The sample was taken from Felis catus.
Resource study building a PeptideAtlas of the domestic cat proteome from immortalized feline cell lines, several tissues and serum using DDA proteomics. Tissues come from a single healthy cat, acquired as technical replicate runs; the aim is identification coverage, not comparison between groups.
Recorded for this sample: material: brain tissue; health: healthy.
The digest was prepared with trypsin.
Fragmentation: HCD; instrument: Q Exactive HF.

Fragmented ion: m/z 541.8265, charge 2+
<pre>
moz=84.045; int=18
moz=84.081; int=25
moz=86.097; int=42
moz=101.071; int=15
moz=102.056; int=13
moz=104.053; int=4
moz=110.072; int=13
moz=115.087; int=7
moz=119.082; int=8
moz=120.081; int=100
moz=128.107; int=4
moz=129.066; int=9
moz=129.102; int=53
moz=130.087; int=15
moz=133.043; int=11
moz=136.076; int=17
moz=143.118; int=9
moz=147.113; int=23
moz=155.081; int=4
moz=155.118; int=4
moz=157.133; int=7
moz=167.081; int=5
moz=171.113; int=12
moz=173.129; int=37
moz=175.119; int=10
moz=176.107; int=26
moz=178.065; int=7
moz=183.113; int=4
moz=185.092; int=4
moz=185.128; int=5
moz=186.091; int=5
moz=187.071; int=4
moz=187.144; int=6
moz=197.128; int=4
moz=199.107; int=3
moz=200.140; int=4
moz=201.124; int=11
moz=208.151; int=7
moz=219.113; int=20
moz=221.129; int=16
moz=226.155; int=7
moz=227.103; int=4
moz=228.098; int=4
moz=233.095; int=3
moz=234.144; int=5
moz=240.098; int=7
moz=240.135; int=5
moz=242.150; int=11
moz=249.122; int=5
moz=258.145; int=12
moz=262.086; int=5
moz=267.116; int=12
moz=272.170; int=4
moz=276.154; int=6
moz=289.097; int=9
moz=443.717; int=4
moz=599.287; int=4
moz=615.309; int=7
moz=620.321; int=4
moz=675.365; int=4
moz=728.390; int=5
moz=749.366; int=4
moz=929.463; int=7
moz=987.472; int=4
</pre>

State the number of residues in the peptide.
Length: 11 residues.

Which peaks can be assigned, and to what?
147.113 (y1 +K); 615.309 (y6); 728.390 (y7 +L); 171.113 (b2 +GL); 242.150 (b3 +A); 129.102 (y1-H2O); 130.087 (y1-NH3); 200.140 (y2-H2O); 201.124 (y2-NH3); 143.118 (a2); 84.045 (immonium E-H2O); 84.081 (immonium K-NH3); 86.097 (immonium L/I); 102.056 (immonium E)

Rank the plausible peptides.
{"GLALLGPENAK": "fairly high"}

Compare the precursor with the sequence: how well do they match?
Error in ppm: +23.3 (calculated m/z 541.8139).

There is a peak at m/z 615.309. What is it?
Assignment for m/z 615.309: y6, i.e. the last 6 residues (GPENAK), charge 1+.

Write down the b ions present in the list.
b2 and b3.

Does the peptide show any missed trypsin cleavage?
No.